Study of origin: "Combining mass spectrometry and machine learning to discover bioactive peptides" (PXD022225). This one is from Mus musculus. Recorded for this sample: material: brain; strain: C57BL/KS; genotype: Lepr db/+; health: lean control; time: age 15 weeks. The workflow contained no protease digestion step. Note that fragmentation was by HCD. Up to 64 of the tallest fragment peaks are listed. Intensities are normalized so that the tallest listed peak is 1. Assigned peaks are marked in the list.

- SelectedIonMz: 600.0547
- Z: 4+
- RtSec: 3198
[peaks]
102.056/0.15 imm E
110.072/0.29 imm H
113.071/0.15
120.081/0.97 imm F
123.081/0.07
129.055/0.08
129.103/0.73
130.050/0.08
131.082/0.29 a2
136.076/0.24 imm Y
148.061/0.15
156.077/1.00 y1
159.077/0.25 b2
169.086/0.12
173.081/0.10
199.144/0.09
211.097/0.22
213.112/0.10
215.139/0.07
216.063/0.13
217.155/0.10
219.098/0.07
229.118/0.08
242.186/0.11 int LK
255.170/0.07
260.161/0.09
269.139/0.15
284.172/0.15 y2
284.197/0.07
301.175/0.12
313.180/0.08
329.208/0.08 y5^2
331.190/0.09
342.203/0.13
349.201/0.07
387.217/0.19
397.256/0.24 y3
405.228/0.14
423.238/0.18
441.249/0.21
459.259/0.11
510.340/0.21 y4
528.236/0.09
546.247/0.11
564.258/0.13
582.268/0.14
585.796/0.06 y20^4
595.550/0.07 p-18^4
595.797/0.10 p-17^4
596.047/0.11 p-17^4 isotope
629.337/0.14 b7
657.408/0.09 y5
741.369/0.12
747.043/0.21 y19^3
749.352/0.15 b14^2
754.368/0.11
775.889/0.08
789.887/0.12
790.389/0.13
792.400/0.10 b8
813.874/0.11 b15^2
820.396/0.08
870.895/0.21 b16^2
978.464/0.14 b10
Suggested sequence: GTGGRSIYGEKFEDENFILKH, 99%
Theoretical neutral mass: 2396.1761 Da; Mass error: +5.7 ppm; Bond coverage: 12 of 20; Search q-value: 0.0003; Protein: Peptidyl-prolyl cis-trans isomerase A (Ppia, P17742); Position in protein: 72-92; Measured neutral mass: 2396.190 Da; Residues whose order the peaks leave open: G3-I7, G9-E10, K11-D14